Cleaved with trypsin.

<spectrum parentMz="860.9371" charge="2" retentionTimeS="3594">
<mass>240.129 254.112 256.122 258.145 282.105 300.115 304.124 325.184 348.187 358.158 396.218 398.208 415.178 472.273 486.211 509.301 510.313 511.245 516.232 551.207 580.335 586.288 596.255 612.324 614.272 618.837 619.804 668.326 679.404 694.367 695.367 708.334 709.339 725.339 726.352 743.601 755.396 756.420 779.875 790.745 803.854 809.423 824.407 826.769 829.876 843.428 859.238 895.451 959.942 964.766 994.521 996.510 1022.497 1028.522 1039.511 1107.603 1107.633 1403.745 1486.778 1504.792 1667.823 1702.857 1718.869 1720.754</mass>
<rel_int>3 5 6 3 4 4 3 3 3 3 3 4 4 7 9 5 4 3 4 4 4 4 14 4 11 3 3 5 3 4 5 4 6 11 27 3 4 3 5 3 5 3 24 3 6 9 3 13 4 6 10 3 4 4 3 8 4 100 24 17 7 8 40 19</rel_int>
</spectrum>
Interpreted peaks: 725.339 is y(6); 824.407 is y(7) +V; 895.451 is y(8) +A; 994.521 is y(9) +V; 1107.603 is y(10) +I; 1403.745 is y(13) +PAQ; 1504.792 is y(14) +T; 415.178 is b(4); 486.211 is b(5) +A; 614.272 is b(6) +Q; 1486.778 is y(14)-H2O; 300.115 is b(3)-H2O; 596.255 is b(6)-H2O; 709.339 is b(7)-H2O; 509.301 is internal PAQIV
Rank 1: DTTPAQIVAVYENTAK (secure)
Modifications: none | Monoisotopic mass: 1719.8679 Da | Precursor error: -4.8 ppm | Backbone bonds with an ion: 9 of 15 | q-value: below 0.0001 | Observed mass: 1719.860 Da | Residues the ladder does not order: D1-T2, Y11-K16